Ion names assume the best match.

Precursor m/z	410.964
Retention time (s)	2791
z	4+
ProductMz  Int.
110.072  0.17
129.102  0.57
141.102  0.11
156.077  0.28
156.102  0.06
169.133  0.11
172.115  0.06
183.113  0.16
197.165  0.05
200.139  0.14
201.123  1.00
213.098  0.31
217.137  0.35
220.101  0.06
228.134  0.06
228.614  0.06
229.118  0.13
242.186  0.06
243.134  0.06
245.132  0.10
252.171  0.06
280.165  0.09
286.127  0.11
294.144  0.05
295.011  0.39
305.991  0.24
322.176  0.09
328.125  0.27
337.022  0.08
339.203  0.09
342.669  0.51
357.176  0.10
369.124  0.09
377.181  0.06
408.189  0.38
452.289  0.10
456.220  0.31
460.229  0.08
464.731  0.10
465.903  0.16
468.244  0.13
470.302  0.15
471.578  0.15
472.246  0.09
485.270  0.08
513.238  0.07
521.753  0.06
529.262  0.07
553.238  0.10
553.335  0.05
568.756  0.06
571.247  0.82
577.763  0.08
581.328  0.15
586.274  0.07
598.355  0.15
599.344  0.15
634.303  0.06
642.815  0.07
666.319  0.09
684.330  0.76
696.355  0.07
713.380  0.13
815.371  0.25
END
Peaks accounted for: {"y1 +H": 156.077, "y2 +G": 213.098, "y3 +D": 328.125, "y4 +K": 456.220, "y4^2": 228.614, "y5 +D": 571.247, "y5^2": 286.127, "y6 +L": 684.330, "y6^2": 342.669, "y7 +M": 815.371, "y7^2": 408.189, "y8^2 +L": 464.731, "y9^2 +N": 521.753, "y10^2 +E": 586.274, "y11^2 +L": 642.815, "y12^3 +K": 471.578, "b2 +DI": 229.118, "b4 +KL": 470.302, "b5 +E": 599.344, "b6 +N": 713.380, "y4-NH3^2": 220.101, "y5-H2O": 553.238, "y6-H2O": 666.319, "y9-NH3^2": 513.238, "y10-NH3^2": 577.763, "y11-NH3^2": 634.303, "b3-H2O": 339.203, "b4-H2O": 452.289, "b5-H2O": 581.328, "b6-NH3": 696.355, "a2": 201.123, "int(NL-CO)": 200.139, "int(LM-CO)": 217.137, "int(NL)": 228.134, "int(IK)": 242.186, "int(LE)": 243.134, "int(LM)": 245.132, "int(LEN)": 357.176, "int(KLEN)": 485.270, "Imm-H": 110.072}
Candidate: DIKLENLMLDKDGH
Assignment confidence: weak
Runners-up: DLKLENLMLDKDGH (weak)
The I/L forms fit the peaks equally well.
Observed mass: 1639.827 Da

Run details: The sample originates from Homo sapiens. Fragmentation method: HCD.